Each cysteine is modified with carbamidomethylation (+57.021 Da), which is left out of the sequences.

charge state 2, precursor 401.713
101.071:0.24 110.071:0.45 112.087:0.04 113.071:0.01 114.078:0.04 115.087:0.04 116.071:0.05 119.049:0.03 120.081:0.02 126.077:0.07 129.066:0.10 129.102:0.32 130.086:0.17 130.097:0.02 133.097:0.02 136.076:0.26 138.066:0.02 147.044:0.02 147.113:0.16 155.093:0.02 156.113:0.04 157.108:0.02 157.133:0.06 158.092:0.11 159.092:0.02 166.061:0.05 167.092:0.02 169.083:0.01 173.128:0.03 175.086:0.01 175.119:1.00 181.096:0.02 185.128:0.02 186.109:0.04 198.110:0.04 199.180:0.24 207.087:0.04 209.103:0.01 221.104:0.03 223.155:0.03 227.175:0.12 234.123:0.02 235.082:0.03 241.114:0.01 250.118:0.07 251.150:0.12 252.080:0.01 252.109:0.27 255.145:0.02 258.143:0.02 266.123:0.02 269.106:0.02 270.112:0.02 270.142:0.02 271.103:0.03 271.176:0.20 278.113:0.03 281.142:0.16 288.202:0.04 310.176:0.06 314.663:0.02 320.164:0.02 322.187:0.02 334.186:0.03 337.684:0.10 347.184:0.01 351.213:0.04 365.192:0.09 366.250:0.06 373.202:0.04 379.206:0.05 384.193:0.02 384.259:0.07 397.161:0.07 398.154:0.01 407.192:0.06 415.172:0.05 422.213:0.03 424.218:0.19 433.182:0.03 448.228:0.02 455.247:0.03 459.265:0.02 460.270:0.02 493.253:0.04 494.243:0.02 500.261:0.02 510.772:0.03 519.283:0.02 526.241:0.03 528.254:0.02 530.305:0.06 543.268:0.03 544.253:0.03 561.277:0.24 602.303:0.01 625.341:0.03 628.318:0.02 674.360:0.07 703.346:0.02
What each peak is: 147.113: y1, 310.176: y2, 424.218: y3, 561.277: y4, 281.142: y4^2+, 674.360: y5, 337.684: y5^2+, 373.202: y6^2+, 129.066: b2, 379.206: b4, 493.253: b5, 129.102: y1-18, 130.086: y1-17, 407.192: y3-17, 543.268: y4-18, 544.253: y4-17, 101.071: a2, 351.213: a4, 322.187: ALH internal, 365.192: LHN internal, 415.172: HNY internal, 528.254: LHNY internal, 110.071: imm H, 136.076: imm Y
Peptide: GALHNYK, probability 0.99
Calculated mass: 801.4133 Da
Matched intensity: 42%
Bond coverage: 6 of 6
Protein's organism: Homo sapiens
Order not fixed by the main ion series: none

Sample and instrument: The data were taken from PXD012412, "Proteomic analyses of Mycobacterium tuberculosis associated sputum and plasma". Organisms in this study: Mycobacterium tuberculosis and Homo sapiens. Sample details: material: blood plasma; extract: FASP tryptic digest. Cleaved with trypsin. The mass spectrometer used was Q Exactive, with HCD as the fragmentation method.